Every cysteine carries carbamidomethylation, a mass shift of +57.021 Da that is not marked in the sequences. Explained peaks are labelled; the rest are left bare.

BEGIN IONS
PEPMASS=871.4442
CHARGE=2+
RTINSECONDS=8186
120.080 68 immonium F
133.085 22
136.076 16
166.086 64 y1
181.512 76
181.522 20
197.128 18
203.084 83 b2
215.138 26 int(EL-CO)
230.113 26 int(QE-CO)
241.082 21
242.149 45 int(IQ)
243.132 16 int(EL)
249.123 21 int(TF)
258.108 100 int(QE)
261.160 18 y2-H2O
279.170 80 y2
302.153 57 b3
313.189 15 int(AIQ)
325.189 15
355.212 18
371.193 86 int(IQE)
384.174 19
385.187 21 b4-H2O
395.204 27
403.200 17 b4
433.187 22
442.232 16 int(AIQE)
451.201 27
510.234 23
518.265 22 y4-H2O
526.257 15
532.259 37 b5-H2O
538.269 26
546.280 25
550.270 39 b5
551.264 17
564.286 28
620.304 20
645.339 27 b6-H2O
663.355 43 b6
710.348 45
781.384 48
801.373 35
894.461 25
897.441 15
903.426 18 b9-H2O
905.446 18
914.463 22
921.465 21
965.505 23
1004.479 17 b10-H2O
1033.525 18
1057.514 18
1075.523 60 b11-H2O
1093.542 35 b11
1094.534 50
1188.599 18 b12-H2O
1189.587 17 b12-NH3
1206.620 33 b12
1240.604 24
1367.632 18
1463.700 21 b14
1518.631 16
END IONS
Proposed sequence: MAVTFIGNSTAIQELF - 0.99
Mods: none
Elemental formula: C79H124N18O24S
Calculated mass: 1740.8757 Da
Share of listed intensity explained: 57%
Cleavages seen: 9 of 15
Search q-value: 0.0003
Taxon: Homo sapiens
Observed mass: 1740.874 Da

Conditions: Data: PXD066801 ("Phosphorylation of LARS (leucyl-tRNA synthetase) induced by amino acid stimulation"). The sample derives from Homo sapiens. Conditions of this sample: strain: HEK293T; material: cells; genotype: overexpression of FLAG-tagged LARS; extract: anti-FLAG affinity purification, in-gel digest of LARS band. Proteolysis was carried out with trypsin. The measurements were made on Orbitrap Eclipse.